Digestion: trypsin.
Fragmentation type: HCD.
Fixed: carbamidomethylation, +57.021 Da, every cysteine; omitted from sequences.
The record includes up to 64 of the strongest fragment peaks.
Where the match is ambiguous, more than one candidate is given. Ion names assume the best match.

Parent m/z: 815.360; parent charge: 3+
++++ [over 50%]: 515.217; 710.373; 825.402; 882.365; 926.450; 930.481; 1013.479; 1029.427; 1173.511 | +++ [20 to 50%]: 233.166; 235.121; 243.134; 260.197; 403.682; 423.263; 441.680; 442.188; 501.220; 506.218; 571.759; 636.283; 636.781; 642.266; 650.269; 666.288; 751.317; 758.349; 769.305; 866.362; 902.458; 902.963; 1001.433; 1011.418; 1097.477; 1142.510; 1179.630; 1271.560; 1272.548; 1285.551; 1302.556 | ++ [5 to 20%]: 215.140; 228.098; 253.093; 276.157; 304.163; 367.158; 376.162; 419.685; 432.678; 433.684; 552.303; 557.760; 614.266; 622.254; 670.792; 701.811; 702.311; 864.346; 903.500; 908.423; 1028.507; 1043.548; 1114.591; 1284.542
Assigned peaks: 215.14 is int. LE-CO; 235.12 is int. PH; 243.13 is int. LE; 253.09 is int. HD; 260.20 is y2+; 367.16 is b6-H2O++; 376.16 is b6++; 423.26 is y3+; 432.68 is b7-H2O++; 441.68 is b7++; 515.22 is b8++; 552.30 is y4+; 571.76 is b9++; 636.28 is b10++; 636.78 is b10++ isotope; 650.27 is b5+; 710.37 is y6+; 751.32 is b6+; 825.40 is y7+; 864.35 is b7-H2O+; 882.37 is b7+; 926.45 is y8+; 1001.43 is a8+; 1013.48 is y9+; 1029.43 is b8+; 1142.51 is b9+; 1173.51 is y10+; 1271.56 is b10+; 1284.54 is y11-H2O+; 1285.55 is y11-H2O+ isotope; 1302.56 is y11+
Suggested sequence: YPHDHTMFLECSTDGTEYIK
Assignment confidence: 99%
Alternative assignments: none found
Calculated monoisotopic mass: 2443.0460 Da
Intensity explained: 61%
Cleavages seen: 13 of 19
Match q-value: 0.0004
Precursor neutral mass: 2443.058 Da
Peptide ends: one end was not made by the enzyme